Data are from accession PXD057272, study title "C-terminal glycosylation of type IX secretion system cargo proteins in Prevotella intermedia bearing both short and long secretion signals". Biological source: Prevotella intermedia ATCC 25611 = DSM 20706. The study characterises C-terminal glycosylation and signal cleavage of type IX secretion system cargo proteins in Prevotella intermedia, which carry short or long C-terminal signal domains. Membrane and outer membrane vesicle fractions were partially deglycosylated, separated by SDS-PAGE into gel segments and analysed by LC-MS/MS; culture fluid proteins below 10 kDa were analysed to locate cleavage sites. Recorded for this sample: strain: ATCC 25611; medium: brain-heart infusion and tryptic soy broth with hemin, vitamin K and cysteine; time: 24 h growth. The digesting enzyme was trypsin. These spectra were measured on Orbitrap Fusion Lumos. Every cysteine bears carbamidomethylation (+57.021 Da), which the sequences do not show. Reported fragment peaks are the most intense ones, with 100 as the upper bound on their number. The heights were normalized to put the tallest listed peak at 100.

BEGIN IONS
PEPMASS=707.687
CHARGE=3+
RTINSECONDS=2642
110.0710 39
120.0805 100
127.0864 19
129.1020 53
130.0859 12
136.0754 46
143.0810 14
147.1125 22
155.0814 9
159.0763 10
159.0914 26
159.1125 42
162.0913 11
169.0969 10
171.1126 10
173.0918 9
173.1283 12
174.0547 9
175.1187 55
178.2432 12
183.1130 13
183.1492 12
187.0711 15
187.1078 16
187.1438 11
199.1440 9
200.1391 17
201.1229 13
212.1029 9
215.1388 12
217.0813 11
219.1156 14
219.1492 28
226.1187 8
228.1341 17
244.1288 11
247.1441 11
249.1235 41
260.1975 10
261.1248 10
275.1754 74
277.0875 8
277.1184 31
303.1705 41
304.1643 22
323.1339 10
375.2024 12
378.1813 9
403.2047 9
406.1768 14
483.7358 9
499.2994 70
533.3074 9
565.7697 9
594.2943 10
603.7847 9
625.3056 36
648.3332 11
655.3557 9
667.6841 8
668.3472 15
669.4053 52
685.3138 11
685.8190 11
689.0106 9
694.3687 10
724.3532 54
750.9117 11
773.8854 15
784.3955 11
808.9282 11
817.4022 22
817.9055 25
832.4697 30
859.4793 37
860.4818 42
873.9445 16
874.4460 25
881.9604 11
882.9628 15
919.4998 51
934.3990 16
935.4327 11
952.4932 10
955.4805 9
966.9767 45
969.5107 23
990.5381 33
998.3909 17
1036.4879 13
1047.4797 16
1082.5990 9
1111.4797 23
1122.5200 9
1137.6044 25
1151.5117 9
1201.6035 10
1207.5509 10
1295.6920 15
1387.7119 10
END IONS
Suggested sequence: GPGM[Oxidation]FDISAFLGKEETLHR (99%)
Share of listed intensity explained: 17%
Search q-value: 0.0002
Source protein: Glutamate--tRNA ligase (gltX, A0A2A6EF76)
Taxon: Prevotella intermedia
Measured neutral mass: 2120.039 Da
Residues whose order the peaks leave open: G1-P2, F5-D6, S8-F10, G12-K13, E15-H18
What each peak is:
- 110.0710: immonium H
- 120.0805: immonium F
- 127.0864: a2
- 155.0814: b2
- 175.1187: y1
- 212.1029: b3
- 655.3557: y5
- 694.3687: y12(2+)
- 750.9117: y13(2+)
- 784.3955: y6
- 881.9604: y15(2+)
- 952.4932: y8-NH3
- 955.4805: y16(2+)
- 969.5107: y8
- 1082.5990: y9